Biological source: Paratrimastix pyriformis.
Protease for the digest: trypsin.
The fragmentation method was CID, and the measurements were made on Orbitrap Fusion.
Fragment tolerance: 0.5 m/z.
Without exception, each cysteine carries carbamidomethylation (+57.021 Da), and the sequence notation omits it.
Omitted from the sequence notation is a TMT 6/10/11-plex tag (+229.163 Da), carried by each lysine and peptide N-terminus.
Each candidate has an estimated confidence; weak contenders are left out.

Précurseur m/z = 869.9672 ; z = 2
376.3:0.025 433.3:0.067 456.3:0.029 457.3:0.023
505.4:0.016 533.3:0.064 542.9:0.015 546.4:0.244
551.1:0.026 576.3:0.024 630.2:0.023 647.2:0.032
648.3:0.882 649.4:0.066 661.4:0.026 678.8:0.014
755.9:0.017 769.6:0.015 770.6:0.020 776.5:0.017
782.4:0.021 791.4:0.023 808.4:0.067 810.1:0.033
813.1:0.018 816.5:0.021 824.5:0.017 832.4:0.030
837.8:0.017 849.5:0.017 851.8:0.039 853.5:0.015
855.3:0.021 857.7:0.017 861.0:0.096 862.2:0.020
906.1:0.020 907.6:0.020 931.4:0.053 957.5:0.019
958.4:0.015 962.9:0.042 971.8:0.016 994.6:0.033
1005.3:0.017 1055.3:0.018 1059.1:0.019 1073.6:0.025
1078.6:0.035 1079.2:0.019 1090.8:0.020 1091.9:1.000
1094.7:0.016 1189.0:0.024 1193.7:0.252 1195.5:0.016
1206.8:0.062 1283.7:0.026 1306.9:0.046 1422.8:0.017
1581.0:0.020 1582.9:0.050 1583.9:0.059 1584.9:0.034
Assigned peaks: y2 433.3, b3 533.3, y3 546.4, b4-H2O 630.2, b4 648.3, b4 isotope 649.4, y4 661.4, y5-NH3 791.4, y5 808.4, b6 832.4, prec-H2O^2 861.0, b7 931.4, y7 994.6, y8-H2O 1073.6, b8 1078.6, y8 1091.9, b9 1193.7, y9 1206.8, b10 1306.9
Top candidate: SSEDPSVFDLGK
Certainty: 0.99
Chemical formula: C71[13C]8H125N15[15N]2O26
Theoretical neutral mass: 1737.9191 Da
Mass error: +0.4 ppm
Share of listed intensity explained: 75%
Bond coverage: 8 of 11
Protein: N-acetyltransferase domain-containing protein (PAPYR_4448, A0ABQ8UNU0)
Residues the ladder does not order: S1-E3, G11-K12